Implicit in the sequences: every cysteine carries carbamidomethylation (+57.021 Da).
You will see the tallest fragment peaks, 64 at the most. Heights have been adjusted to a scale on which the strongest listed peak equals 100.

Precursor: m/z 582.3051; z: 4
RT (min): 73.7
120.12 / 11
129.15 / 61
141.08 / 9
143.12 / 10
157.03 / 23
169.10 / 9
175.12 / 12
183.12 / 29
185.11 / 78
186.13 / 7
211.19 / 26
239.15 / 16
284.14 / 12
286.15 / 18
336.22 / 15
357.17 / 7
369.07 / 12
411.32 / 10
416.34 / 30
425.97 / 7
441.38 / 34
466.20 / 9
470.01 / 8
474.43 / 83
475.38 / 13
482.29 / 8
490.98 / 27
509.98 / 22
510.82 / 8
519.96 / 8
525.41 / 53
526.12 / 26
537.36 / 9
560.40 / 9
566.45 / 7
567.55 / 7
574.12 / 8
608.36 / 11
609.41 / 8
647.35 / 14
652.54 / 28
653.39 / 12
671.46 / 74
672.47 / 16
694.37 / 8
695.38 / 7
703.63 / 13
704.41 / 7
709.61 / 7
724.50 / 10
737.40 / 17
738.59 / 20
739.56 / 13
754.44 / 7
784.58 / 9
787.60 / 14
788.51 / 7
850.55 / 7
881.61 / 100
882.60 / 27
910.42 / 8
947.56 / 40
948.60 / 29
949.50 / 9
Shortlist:
* GVACHIGSQLGDLAPLEAAYKR (confident)
PTMs: only the fixed ones; Elemental formula: C101H164N30O31S; Monoisotopic mass: 2325.1899 Da; Intensity explained: 35%
Peak annotations:
y1	175.12
y3	466.20
y4	537.36
y5	608.36
y6	737.40
y7	850.55
y7(2+)	425.97
y8	947.56
y8(2+)	474.43
y10(2+)	566.45
y12(2+)	652.54
y18(3+)	647.35
b2	157.03
b5	525.41
b9	910.42
y2-NH3	286.15
a2	129.15
a8	754.44
y8 iso1	948.60

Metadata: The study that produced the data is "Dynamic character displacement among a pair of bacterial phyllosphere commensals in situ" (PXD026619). The study's record names Rhizobium sp. Leaf68 and Sphingomonas sp. Leaf257. Proteolysis: trypsin. Measured on Orbitrap Fusion (HCD). Fragment m/z values are accurate only to about 0.5.